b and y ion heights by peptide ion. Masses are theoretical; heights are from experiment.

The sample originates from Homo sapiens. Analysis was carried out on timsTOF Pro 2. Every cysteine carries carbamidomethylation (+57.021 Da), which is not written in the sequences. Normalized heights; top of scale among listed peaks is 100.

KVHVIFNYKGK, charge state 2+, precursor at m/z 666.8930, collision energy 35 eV
204.13 65.2 = y2+ / 365.23 67.1 = b3+ / 464.30 43.0 = b4+ / 495.29 65.8 = y4+ / 577.38 55.1 = b5+
609.34 98.7 = y5+ / 724.45 53.8 = b6+ / 756.40 56.3 = y6+ / 838.49 62.6 = b7+ / 869.49 100.0 = y7+
968.56 70.3 = y8+ / 1001.56 35.4 = b8+ / 1105.62 48.1 = y9+ / 1129.65 74.1 = b9+ / 1186.67 38.0 = b10+
1204.68 63.9 = y10+

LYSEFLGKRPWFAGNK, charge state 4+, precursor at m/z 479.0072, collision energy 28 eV
318.18 32.5 = y3+ / 389.21 61.9 = y4+ / 580.82 100.0 = y10++ / 637.36 53.8 = y11++ / 710.90 78.7 = y12++
722.36 49.4 = y6+ / 753.38 48.8 = b6+ / 775.42 81.2 = y13++ / 810.40 22.5 = b7+ / 818.93 7.5 = y14++
819.41 46.9 = y7+ / 975.52 28.7 = y8+ / 1103.61 48.1 = y9+ / 1160.63 51.2 = y10+

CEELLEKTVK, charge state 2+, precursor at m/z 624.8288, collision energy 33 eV
246.18 41.5 = y2+ / 290.08 76.6 = b2+ / 347.23 48.9 = y3+ / 419.12 100.0 = b3+ / 475.32 46.8 = y4+
532.21 61.7 = b4+ / 604.37 48.9 = y5+ / 645.29 29.2 = b5+ / 717.45 92.5 = y6+ / 774.33 57.5 = b6+
830.53 79.8 = y7+ / 902.43 29.8 = b7+ / 959.58 72.4 = y8+ / 1003.48 64.9 = b8+ / 1088.62 37.8 = y9+
1102.54 37.2 = b9+

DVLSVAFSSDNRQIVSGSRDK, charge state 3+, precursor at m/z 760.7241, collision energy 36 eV
215.10 12.5 = b2+ / 325.17 6.3 = y6++ / 328.19 26.0 = b3+ / 374.70 19.2 = y7++ / 415.22 65.5 = b4+
418.24 6.3 = y3+ / 495.27 9.6 = y9++ / 505.27 7.3 = y4+ / 514.29 21.6 = b5+ / 562.29 16.9 = y5+
573.32 13.0 = y10++ / 585.32 31.3 = b6+ / 630.34 10.6 = y11++ / 646.32 11.8 = b12++ / 649.33 21.2 = y6+
687.86 18.8 = y12++ / 710.35 13.4 = b13++ / 731.37 9.4 = y13++ / 732.39 16.2 = b7+ / 748.39 16.1 = y7+
766.89 12.5 = b14++ / 774.89 47.5 = y14++ / 816.42 12.2 = b15++ / 819.42 9.5 = b8+ / 848.42 37.3 = y15++
861.48 17.4 = y8+ / 883.94 100.0 = y16++ / 888.45 10.4 = b17++ / 906.46 7.8 = b9+ / 933.48 48.6 = y17++
976.99 61.2 = y18++ / 989.54 3.5 = y9+ / 1010.02 9.5 = b19++ / 1033.53 31.1 = y19++ / 1291.63 6.8 = b12+
1419.69 6.7 = b13+ / 1532.77 8.2 = b14+

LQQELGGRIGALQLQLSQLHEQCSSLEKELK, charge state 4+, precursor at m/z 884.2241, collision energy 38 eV
242.15 100.0 = b2+ / 517.33 50.3 = y4+ / 646.38 33.8 = y5+ / 739.43 37.9 = b14++ / 908.45 44.8 = y15++
964.99 38.6 = y16++ / 1029.02 55.9 = y17++ / 1085.56 57.2 = y18++

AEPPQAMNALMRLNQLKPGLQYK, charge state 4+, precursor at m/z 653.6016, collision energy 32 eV
310.18 30.5 = y2+ / 353.20 9.5 = y6++ / 417.25 39.6 = y7++ / 438.23 34.6 = y3+ / 608.34 18.0 = y5+
651.38 24.3 = y11++ / 705.39 100.0 = y6+ / 729.43 29.6 = y12++ / 833.49 18.6 = y7+ / 851.50 38.8 = y14++
944.04 20.4 = y16++ / 946.57 23.7 = y8+ / 1045.07 19.2 = y18++ / 1109.10 41.7 = y19++ / 1188.67 20.1 = y10+

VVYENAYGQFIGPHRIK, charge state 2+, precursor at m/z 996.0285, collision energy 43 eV
676.33 56.4 = b6+ / 707.43 100.0 = y6+ / 820.52 44.2 = y7+ / 1024.47 38.1 = b9+ / 1095.64 26.5 = y9+
1152.66 40.1 = y10+ / 1341.65 30.6 = b12+

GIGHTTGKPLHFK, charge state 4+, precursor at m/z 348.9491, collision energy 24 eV
321.19 100.0 = y5++ / 365.19 56.6 = b4+ / 413.75 51.4 = y7++ / 431.24 54.8 = y3+ / 544.32 30.3 = y4+
550.30 56.0 = b11++ / 641.38 87.5 = y5+ / 826.49 34.9 = y7+

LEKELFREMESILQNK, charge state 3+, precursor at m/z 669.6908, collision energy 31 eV
243.13 33.9 = b2+ / 389.21 21.9 = y3+ / 500.27 49.6 = b4+ / 502.30 36.4 = y4+ / 613.36 51.2 = b5+
615.38 30.6 = y5+ / 624.32 47.5 = y10++ / 653.33 51.7 = b10++ / 696.85 29.8 = b11++ / 697.86 39.7 = y11++
702.41 49.6 = y6+ / 753.39 12.4 = b12++ / 754.40 100.0 = y12++ / 818.92 50.8 = y13++ / 831.46 36.0 = y7+
873.96 39.7 = b14++ / 882.97 58.3 = y14++ / 947.49 41.3 = y15++ / 962.50 37.2 = y8+